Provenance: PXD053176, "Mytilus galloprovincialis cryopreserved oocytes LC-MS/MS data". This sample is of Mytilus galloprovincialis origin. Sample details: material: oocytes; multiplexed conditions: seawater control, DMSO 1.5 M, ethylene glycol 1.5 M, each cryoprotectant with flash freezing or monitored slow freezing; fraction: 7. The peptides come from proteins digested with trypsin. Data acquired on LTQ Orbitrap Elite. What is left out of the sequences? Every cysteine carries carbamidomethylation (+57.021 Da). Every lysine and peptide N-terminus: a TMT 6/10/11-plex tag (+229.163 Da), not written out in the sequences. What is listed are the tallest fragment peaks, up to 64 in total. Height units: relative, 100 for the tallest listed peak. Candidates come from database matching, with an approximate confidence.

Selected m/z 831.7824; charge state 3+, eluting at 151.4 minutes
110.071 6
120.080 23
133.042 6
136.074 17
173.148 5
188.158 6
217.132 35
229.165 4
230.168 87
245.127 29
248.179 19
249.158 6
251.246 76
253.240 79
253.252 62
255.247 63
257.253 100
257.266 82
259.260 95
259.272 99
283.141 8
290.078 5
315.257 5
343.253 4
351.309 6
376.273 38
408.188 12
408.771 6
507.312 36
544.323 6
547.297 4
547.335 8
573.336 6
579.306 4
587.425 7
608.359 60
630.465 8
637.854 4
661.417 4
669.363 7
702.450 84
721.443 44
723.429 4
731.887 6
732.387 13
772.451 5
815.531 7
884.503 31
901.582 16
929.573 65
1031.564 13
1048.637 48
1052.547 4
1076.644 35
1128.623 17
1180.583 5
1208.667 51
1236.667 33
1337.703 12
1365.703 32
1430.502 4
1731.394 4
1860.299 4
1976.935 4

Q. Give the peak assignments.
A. 376.273 -> y1, 507.312 -> y2, 608.359 -> y3, 721.443 -> y4, 884.503 -> y5, 1031.564 -> y6, 1128.623 -> y7, 587.425 -> b1, 702.450 -> b2, 815.531 -> b3, 929.573 -> b4, 1076.644 -> b5, 1236.667 -> b6, 1365.703 -> b7, 731.887 -> b8++, 901.582 -> a4, 408.188 -> internal-PFY, 120.080 -> immonium F, 133.042 -> immonium C(cam), 136.074 -> immonium Y, 230.168 -> tag ion

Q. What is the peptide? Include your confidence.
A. KDINFCEPFYLTMK, 0.99

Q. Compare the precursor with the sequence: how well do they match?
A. The calculated m/z is 831.7878, so the error is -6.5 ppm.

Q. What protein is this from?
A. Sushi domain-containing protein (MGAL_10B057412, A0A8B6FE60), residues 409 to 422.

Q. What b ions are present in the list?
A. b1, b2, b3, b4, b5, b6, b7 and b8.